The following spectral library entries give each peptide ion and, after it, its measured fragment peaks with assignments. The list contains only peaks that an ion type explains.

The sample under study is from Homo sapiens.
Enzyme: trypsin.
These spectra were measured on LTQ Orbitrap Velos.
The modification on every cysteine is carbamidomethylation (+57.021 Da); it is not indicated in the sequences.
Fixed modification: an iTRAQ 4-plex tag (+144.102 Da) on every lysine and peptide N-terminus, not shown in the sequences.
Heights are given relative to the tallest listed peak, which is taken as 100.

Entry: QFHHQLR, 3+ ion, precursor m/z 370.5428
110.0720 100 Imm-H
112.0876 2 Imm-R-NH3
120.0816 3 Imm-F
145.1087 6 whole tag
158.0937 10 y(1)-NH3
175.1204 30 y(1)
214.1570 2 internal QL-CO
242.1514 2 internal QL
245.1751 4 a(1)
257.1418 4 internal FH-CO
266.1271 11 internal HQ
271.1801 3 y(2)-NH3
273.1703 28 b(1)
275.1283 1 internal HH
277.1663 53 y(4)²⁺
279.1539 2 b(3)²⁺
285.1366 2 internal FH
288.2055 21 y(2)
345.6960 3 y(5)²⁺
347.6840 2 b(4)²⁺
364.8690 3 precursor-NH3³⁺
392.2445 4 a(2)
398.2538 8 y(3)-H2O
399.2365 7 y(3)-NH3
411.7140 4 b(5)²⁺
416.2652 52 y(3)
420.2399 18 b(2)
529.3050 22 a(3)
536.2974 4 y(4)-NH3
553.3253 42 y(4)
557.3002 16 b(3)
666.3647 2 a(4)
690.3859 5 y(5)
694.3605 2 b(4)
Posterior probability: 0.99

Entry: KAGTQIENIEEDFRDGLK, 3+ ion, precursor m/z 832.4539
145.1084 5 whole tag
291.2150 24 y(1)
378.7326 4 b(5)-H2O²⁺
387.7398 25 b(5)²⁺
404.3034 3 y(2)
417.3058 6 b(1)
419.2030 3 internal DFR
440.2624 100 y(6)²⁺
444.2809 12 b(6)²⁺
461.3207 38 y(3)
488.3427 3 b(2)
497.7760 8 y(7)²⁺
508.8018 19 b(7)²⁺
557.3135 3 b(8)-NH3²⁺
562.2987 12 y(8)²⁺
565.8248 38 b(8)²⁺
576.3488 9 y(4)
622.3658 6 b(9)²⁺
626.8214 3 y(9)²⁺
628.4035 5 b(4)-H2O
646.4091 3 b(4)
683.3604 5 y(10)²⁺
686.8917 3 b(10)²⁺
731.8642 2 y(11)-NH3²⁺
740.3825 13 y(11)²⁺
774.4718 18 b(5)
804.9035 4 y(12)²⁺
826.4516 13 precursor-H2O³⁺
826.7822 30 precursor-NH3³⁺
861.4490 5 y(13)²⁺
879.5177 18 y(6)
887.5599 8 b(6)
888.5496 3 b(6) M+1
925.4698 2 y(14)²⁺
994.5438 4 y(7)
1016.5994 3 b(7)
1018.0208 5 b(15)²⁺
1040.0258 3 y(17)²⁺
1243.7179 2 b(9)
1252.6329 9 y(9)
1365.7012 3 y(10)
1479.7634 2 y(11)
Posterior probability: 0.99

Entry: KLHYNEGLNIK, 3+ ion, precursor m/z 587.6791
110.0702 20 Imm-H
136.0746 33 Imm-Y
145.1064 24 whole tag
244.0904 6 internal NE
251.1480 5 internal LH
278.1113 9 internal YN
291.2127 100 y(1)
301.1084 5 internal NEG
334.2261 83 b(3)²⁺
404.2959 41 y(2)
415.7573 24 b(4)²⁺
417.3026 12 b(1)
472.7781 83 b(5)²⁺
501.3109 14 y(3)-NH3
502.3926 6 a(2)
518.3382 70 y(3)
530.3866 14 b(2)
537.2991 45 b(6)²⁺
557.2966 13 b(7)-NH3²⁺
565.8090 78 b(7)²⁺
581.6772 12 precursor-H2O³⁺
582.0057 33 precursor-NH3³⁺
622.3522 11 b(8)²⁺
631.4217 20 y(4)
639.4508 19 a(3)
667.4449 35 b(3)
670.8597 8 b(9)-NH3²⁺
679.3718 21 b(9)²⁺
688.4429 59 y(5)
799.4747 14 y(6)-H2O
817.4835 19 y(6)
830.5141 5 b(4)
931.5256 16 y(7)
Posterior probability: 0.90